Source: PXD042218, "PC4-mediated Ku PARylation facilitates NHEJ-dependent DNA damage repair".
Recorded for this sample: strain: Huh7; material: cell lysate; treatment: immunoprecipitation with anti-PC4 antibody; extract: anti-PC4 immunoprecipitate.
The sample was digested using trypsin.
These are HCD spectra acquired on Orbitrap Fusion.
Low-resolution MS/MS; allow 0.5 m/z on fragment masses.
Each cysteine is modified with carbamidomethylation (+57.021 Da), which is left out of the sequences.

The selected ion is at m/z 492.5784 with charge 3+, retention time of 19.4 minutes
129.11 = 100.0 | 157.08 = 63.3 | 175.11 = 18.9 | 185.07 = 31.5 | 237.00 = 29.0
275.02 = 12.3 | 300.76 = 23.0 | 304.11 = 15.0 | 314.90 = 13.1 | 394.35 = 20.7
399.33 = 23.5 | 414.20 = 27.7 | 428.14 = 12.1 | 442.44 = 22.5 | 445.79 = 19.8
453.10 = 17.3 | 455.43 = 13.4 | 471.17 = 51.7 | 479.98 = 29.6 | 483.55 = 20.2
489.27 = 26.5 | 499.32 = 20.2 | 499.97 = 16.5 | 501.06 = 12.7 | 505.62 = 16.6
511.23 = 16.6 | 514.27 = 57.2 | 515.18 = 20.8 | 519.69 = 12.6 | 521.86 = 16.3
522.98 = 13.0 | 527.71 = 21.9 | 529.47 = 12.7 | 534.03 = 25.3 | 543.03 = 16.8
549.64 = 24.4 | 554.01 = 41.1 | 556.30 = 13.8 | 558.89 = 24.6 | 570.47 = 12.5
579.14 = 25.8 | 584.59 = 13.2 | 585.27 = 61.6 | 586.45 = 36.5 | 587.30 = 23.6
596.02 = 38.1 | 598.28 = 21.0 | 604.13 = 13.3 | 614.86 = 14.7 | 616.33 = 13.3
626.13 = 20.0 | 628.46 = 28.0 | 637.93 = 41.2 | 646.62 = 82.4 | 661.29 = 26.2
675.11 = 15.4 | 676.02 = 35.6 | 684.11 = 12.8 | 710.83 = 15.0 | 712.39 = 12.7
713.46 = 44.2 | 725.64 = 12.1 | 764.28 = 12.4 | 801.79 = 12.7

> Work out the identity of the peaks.
* 175.11 = y1+
* 399.33 = y3+
* 514.27 = y4+
* 585.27 = y5+
* 713.46 = y6+
* 596.02 = y10++
* 646.62 = y11++
* 185.07 = b2+
* 157.08 = a2+ or y1-H2O+
* 515.18 = y4+ isotope

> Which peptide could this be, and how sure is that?
1. ALTYDQAKADSHR (very strong, 99%)